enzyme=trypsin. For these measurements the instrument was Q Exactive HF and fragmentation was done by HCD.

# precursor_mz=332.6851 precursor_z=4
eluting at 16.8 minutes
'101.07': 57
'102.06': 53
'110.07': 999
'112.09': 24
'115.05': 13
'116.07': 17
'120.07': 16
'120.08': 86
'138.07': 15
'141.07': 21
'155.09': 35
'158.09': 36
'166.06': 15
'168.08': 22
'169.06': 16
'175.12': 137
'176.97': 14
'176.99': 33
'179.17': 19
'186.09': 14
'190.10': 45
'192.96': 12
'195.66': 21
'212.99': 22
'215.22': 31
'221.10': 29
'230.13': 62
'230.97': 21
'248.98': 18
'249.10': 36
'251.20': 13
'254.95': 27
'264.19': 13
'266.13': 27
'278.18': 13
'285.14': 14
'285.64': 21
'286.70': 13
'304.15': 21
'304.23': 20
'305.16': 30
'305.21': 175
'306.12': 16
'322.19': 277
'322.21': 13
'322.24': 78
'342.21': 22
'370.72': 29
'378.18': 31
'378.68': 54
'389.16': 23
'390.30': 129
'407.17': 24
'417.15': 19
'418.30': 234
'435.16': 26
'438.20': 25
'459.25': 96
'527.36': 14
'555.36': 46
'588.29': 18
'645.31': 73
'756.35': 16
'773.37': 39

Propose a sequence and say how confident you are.
(tmtpro)-IHQGEHFR
How sure: 99%
Alternatives: none close

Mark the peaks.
[(175.12, "y_1"), (322.19, "y_2"), (459.25, "y_3"), (230.13, "y_3 2+"), (588.29, "y_4"), (645.31, "y_5"), (773.37, "y_6"), (304.15, "y_7 3+"), (418.30, "b_1"), (555.36, "b_2"), (278.18, "b_2 2+"), (342.21, "b_3 2+"), (370.72, "b_4 2+"), (158.09, "y_1-NH3"), (305.16, "y_2-NH3"), (285.64, "y_4-H2O 2+"), (756.35, "y_6-NH3"), (378.18, "y_6-H2O 2+"), (378.68, "y_6-NH3 2+"), (390.30, "a_1"), (527.36, "a_2"), (186.09, "int. QG"), (266.13, "int. HQ"), (285.14, "int. HF"), (101.07, "immonium Q"), (102.06, "immonium E"), (110.07, "immonium H"), (112.09, "immonium R-NH3"), (120.08, "immonium F"), (305.21, "tag ion")]

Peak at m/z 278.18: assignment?
The peak at m/z 278.18 is assigned to b_2 2+, which represents the first 2 residues (IH), charge 2+.

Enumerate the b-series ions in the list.
b1, b2, b3 and b4.

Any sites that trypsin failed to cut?
No site was missed.

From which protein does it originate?
Ubiquitin carboxyl-terminal hydrolase 7 (USP7, Q93009), residues 1011 to 1018.